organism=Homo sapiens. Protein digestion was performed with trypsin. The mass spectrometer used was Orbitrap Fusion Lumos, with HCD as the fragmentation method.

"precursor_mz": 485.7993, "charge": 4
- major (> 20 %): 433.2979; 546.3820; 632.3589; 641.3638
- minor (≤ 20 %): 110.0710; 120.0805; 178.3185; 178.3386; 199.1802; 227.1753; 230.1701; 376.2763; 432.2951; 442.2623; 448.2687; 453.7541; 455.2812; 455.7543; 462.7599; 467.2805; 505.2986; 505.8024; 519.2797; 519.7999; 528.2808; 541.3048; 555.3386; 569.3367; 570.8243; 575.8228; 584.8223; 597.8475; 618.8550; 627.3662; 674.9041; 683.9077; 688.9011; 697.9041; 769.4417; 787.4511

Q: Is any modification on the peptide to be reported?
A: Affirmative: a TMT 6/10/11-plex tag on K6 and a TMT 6/10/11-plex tag on K14.

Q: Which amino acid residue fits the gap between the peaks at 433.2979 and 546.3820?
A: The gap comes to 113.0841. The residue that fits is leucine or isoleucine (L/I), residue mass 113.0841.

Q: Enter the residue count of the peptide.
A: Number of residues: 14.

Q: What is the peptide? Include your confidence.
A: LLMHGK(+229.16)EVGSIIGK(+229.16), 0.99

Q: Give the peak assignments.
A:
ion	m/z
y2	433.2979
b10-H2O++	632.3589
b10++	641.3638
y3	546.3820
y1	376.2763
intact tag	230.1701
b7++	519.7999
b9++	597.8475
b8++	569.3367
a2	199.1802
immonium H	110.0710
b11-H2O++	688.9011
b2	227.1753
b6++	455.2812
b11++	697.9041

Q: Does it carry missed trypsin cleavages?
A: Cleavage did not occur after K6; the total is 1.

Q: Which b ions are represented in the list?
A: b2, b6, b7, b8, b9, b10 and b11.